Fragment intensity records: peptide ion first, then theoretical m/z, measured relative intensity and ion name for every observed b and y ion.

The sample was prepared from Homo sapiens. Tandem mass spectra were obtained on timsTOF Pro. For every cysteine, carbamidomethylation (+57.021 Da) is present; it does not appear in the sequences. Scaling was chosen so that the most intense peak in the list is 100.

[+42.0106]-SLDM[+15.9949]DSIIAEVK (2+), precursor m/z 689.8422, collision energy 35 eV
246.181	28	y2+
375.224	29	y3+
446.261	34	y4+
559.345	40	y5+
672.429	100	y6+
759.461	43	y7+
874.488	37	y8+

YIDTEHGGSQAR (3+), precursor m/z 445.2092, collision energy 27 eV
277.155	12	b2+
356.678	24	y7++
421.199	45	y8++
471.723	36	y9++
518.268	22	y5+
529.237	31	y10++
575.290	100	y6+
585.779	18	y11++
622.272	13	b5+
712.349	20	y7+
841.391	23	y8+
942.439	10	y9+
1057.466	20	y10+

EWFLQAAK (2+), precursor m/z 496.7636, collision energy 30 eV
218.150	12	y2+
289.187	47	y3+
316.129	21	b2+
417.246	49	y4+
463.198	17	b3+
530.330	40	y5+
576.282	3	b4+
677.398	100	y6+
775.377	14	b6+
863.477	20	y7+

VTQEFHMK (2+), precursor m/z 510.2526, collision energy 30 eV
278.153	68	y2+
415.212	39	y3+
562.281	64	y4+
691.323	63	y5+
819.382	100	y6+
920.429	79	y7+

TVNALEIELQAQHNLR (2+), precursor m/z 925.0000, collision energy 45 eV
315.166	70	b3+
386.203	100	b4+
499.287	89	b5+
539.305	73	y4+
628.330	98	b6+
667.363	92	y5+
738.401	50	y6+
741.414	99	b7+
866.459	64	y7+
979.543	33	y8+
983.541	41	b9+
1108.586	43	y9+
1111.599	67	b10+
1221.670	70	y10+
1350.712	48	y11+
1463.797	23	y12+
1534.834	50	y13+

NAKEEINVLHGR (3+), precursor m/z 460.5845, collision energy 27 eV
369.199	41	y3+
443.225	63	b4+
482.283	39	y4+
572.267	35	b5+
581.352	29	y5+
597.833	53	y10++
603.317	43	b11++
685.352	42	b6+
695.395	38	y6+
808.479	100	y7+
898.463	6	b8+
937.521	76	y8+
1066.564	47	y9+

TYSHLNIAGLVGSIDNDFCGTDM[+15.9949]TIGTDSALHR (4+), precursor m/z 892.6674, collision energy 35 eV
312.178	70	y2+
425.262	42	y3+
428.717	41	y8++
479.243	45	b9++
535.783	50	y10++
535.785	82	b10++
585.319	70	b11++
602.293	44	b5+
613.830	57	b12++
716.336	31	b6+
717.338	40	y13++
799.406	23	y7+
825.864	44	y15++
828.423	60	b16++
829.420	40	b7+
856.427	38	y8+
956.912	51	y17++
957.479	43	b9+
959.471	52	b18++
969.511	18	y9+
1013.933	46	y18++
1070.559	62	y10+
1070.563	73	b10+
1071.447	71	y19++
1127.989	34	y20++
1169.631	26	b11+
1171.505	100	y21++
1200.016	61	y22++
1226.653	28	b12+
1249.550	47	y23++
1249.552	74	b23++
1334.603	71	y25++
1490.690	58	y14+

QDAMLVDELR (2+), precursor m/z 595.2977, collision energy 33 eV
244.093	27	b2+
288.203	39	y2+
315.130	20	b3+
417.246	28	y3+
446.170	13	b4+
532.273	31	y4+
631.341	16	y5+
744.425	100	y6+
875.466	38	y7+
946.503	14	y8+
1061.530	30	y9+

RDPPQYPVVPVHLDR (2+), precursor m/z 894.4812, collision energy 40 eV
272.135	100	b2+
403.230	54	y3+
736.410	62	y6+
953.484	35	b8+
1031.600	46	y9+
1052.552	37	b9+
1516.827	24	y13+
1613.844	43	b14+
1631.854	28	y14+

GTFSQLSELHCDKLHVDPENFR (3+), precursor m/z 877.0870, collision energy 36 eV
393.177	29	b4+
507.244	32	y8++
521.235	25	b5+
634.320	22	b6+
662.326	27	y5+
752.348	21	b13++
765.362	20	y12++
777.353	24	y6+
833.891	25	y13++
850.394	23	b8+
876.421	55	y7+
877.420	100	b15++
890.433	22	y14++
984.468	30	b17++
998.471	27	y16++
1013.480	25	y8+
1055.013	16	y17++
1126.564	26	y9+
1154.537	18	b20++
1236.092	20	y20++
1375.595	20	b12+

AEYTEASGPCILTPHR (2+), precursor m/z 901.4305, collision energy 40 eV
364.150	100	b3+
409.231	61	y3+
465.198	45	b4+
510.278	46	y4+
594.241	10	b5+
623.362	52	y5+
665.278	34	b6+
752.310	23	b7+
896.477	43	y7+
906.384	54	b9+
993.530	53	y8+
1050.551	40	y9+
1066.415	60	b10+
1137.583	34	y10+
1179.499	11	b11+
1208.620	41	y11+
1393.630	25	b13+
1438.711	52	y13+

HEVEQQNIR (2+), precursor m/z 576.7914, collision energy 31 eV
267.109	61	b2+
288.203	63	y2+
495.220	53	b4+
623.278	28	b5+
658.363	48	y5+
787.406	50	y6+
865.380	46	b7+
886.474	100	y7+
1015.517	58	y8+

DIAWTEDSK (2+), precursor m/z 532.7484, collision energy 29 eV
300.155	25	b3+
349.172	14	y3+
478.214	37	y4+
579.262	29	y5+
765.341	27	y6+
836.378	100	y7+